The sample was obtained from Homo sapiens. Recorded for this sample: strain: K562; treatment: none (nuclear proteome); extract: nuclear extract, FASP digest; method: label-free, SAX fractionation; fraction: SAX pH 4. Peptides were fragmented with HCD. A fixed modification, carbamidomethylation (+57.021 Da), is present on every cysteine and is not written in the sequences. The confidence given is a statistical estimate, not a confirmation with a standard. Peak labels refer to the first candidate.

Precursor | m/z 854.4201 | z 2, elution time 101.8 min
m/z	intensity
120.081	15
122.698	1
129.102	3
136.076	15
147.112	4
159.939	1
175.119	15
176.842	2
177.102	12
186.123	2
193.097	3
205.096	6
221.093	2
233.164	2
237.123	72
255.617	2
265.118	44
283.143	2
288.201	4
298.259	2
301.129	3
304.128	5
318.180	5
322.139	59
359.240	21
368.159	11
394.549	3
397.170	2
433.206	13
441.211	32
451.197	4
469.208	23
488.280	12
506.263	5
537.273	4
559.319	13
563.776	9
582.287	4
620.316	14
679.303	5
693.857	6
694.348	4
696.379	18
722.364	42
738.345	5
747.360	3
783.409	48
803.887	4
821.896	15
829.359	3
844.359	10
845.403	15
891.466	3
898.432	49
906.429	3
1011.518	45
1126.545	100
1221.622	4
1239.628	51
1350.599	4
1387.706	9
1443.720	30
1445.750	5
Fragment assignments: 175.119 = y1 +R, 288.201 = y2 +L, 359.240 = y3 +A, 488.280 = y4 +E, 559.319 = y5 +A, 696.379 = y6 +H, 783.409 = y7 +S, 898.432 = y8 +D, 1011.518 = y9 +L, 506.263 = y9^2, 1126.545 = y10 +D, 563.776 = y10^2, 1239.628 = y11 +I, 620.316 = y11^2, 693.857 = y12^2 +F, 1443.720 = y13 +G, 722.364 = y13^2, 803.887 = y14^2 +Y, 265.118 = b2 +TY, 322.139 = b3 +G, 469.208 = b4 +F, 582.287 = b5 +I, 441.211 = y8-NH3^2, 1221.622 = y11-H2O, 304.128 = b3-H2O, 451.197 = b4-H2O, 679.303 = b6-H2O, 237.123 = a2, 177.102 = int(GF-CO), 193.097 = int(YG-CO), 205.096 = int(GF), 221.093 = int(YG), 318.180 = int(GFI), 368.159 = int(YGF), 433.206 = int(GFID), 120.081 = imm. F, 136.076 = imm. Y
Sequence: TYGFIDLDSHAEALR (99%)
PTMs: none; Elemental formula: C76H114N20O25; Theoretical neutral mass: 1706.8264 Da; Error: -0.4 ppm; Share of listed intensity explained: 88%; Backbone bonds with an ion: 14 of 14; Protein match: RNA-binding protein 6 (RBM6, P78332); Location: 700-714; Neutral mass: 1706.826 Da